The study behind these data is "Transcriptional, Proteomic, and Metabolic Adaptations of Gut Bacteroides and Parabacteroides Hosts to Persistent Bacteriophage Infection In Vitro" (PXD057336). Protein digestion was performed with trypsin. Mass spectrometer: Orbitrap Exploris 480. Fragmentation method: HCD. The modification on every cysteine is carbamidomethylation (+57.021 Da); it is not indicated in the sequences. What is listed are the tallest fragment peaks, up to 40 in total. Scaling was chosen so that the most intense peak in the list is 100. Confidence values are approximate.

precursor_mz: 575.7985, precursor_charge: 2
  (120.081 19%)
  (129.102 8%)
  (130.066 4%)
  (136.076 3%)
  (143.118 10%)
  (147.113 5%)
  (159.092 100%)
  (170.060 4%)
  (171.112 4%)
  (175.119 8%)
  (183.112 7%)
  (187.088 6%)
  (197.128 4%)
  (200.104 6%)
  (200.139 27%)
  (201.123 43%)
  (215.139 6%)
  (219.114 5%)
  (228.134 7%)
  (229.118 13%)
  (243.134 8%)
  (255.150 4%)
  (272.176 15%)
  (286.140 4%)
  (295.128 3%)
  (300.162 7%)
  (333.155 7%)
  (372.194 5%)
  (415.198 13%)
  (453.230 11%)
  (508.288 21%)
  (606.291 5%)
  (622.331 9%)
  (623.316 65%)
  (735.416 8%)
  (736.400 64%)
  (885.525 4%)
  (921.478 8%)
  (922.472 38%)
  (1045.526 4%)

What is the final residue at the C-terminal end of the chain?
Arginine (R).

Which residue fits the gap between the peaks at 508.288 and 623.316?
Subtraction gives 115.028, which matches the residue mass of asparagine (N) with deamidation (115.027).

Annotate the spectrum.
y1 = 175.119, y4 = 508.288, y5 = 623.316, y6 = 736.400, y7 = 922.472, b2 = 229.118, b3 = 415.198, y5-NH3 = 606.291, y7-NH3++ = 453.230, a2 = 201.123, int. GL-CO = 143.118, int. GL = 171.112, int. LN[Deamidated]G = 286.140, Imm-Y = 136.076, Imm-W = 159.092

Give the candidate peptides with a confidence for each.
DLWLN[Deamidated]GLYR
Assignment confidence: 0.99

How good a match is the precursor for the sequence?
The calculated value is m/z 575.7982, and the resulting error is +0.5 ppm.

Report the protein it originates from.
Uncharacterized protein (DWW10_15405, A0A412Y3U2, Bacteroides intestinalis), residues 407 to 415 (shared; other genes: 4).

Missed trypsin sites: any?
No missed sites.

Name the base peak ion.
The identity of the m/z 159.092 peak is Imm-W: the immonium ion of tryptophan.